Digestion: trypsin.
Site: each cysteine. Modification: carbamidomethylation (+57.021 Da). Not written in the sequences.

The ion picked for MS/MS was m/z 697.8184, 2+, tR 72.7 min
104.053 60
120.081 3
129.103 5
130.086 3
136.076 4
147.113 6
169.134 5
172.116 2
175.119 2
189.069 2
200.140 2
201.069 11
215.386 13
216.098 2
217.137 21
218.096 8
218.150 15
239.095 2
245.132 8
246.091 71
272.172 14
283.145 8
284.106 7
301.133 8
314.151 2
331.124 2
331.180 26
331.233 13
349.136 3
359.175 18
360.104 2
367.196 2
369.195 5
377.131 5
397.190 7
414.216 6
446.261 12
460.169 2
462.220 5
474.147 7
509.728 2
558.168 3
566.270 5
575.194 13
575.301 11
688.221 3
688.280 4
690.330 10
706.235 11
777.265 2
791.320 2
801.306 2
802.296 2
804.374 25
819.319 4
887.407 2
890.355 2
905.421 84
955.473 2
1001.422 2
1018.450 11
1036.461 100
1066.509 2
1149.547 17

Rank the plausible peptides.
GGMIMTNDEDIAK
Estimated confidence: 99%
Competing matches: none close

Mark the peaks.
y1 = 147.113 | y2 = 218.150 | y3 = 331.233 | y4 = 446.261 | y5 = 575.301 | y6 = 690.330 | y7 = 804.374 | y8 = 905.421 | y9 = 1036.461 | y10 = 1149.547 | b3 = 246.091 | b4 = 359.175 | y1-H2O = 129.103 | y1-NH3 = 130.086 | y2-H2O = 200.140 | y8-H2O = 887.407 | y9-H2O = 1018.450 | y9-H2O++ = 509.728 | y10-H2O++ = 566.270 | b7-NH3 = 688.280 | a3 = 218.096 | a4 = 331.180 | int(GM) = 189.069 | int(TN) = 216.098 | int(MI-CO) = 217.137 | int(MI) = 245.132 | int(TND) = 331.124 | int(DED) = 360.104 | int(TNDE) = 460.169 | int(NDED) = 474.147 | Imm-M = 104.053

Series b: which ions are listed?
b3 and b4.